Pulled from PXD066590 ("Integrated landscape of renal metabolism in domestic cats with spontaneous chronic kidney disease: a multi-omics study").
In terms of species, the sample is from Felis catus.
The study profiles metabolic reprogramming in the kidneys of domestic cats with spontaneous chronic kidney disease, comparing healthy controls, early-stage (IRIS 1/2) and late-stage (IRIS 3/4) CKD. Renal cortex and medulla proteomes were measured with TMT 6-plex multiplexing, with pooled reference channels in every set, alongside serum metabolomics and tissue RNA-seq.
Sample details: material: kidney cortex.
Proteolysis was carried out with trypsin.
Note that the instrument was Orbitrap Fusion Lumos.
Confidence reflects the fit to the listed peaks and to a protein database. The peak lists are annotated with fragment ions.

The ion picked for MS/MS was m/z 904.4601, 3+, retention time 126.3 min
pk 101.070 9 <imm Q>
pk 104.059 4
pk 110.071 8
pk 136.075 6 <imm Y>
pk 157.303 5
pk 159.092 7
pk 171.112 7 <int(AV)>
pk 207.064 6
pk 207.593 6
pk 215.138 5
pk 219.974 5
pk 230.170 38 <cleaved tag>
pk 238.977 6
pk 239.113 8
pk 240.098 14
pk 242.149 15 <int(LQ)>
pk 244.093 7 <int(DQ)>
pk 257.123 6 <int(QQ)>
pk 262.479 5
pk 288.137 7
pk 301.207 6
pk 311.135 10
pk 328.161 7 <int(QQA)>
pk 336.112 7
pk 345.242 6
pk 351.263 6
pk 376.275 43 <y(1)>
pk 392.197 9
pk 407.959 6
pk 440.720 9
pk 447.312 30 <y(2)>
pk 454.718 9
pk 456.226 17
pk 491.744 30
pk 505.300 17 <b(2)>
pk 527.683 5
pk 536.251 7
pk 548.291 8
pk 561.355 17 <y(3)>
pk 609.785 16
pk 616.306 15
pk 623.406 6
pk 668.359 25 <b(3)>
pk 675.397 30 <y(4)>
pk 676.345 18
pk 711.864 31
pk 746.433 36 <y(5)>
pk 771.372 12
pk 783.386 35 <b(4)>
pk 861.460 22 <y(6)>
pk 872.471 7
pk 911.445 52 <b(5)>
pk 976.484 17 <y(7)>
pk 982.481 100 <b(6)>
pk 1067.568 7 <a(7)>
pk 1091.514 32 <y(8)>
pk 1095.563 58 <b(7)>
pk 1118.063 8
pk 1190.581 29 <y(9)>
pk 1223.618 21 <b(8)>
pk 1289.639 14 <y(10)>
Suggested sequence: (tmt)-QFYDQALQQAVVDDDANNAK(tmt) 99%
PTMs: a TMT 6/10/11-plex tag on the N-terminus and a TMT 6/10/11-plex tag on K20; Chemical formula: C112[13C]8H185N29[15N]2O40; Precursor error: -0.7 ppm; Matched intensity: 67%; Protein: Tetraspanin (CD81, A0ABI7W5T5); Position in protein: 196-215; Order taken from the database: Q1-F2, Q9-A10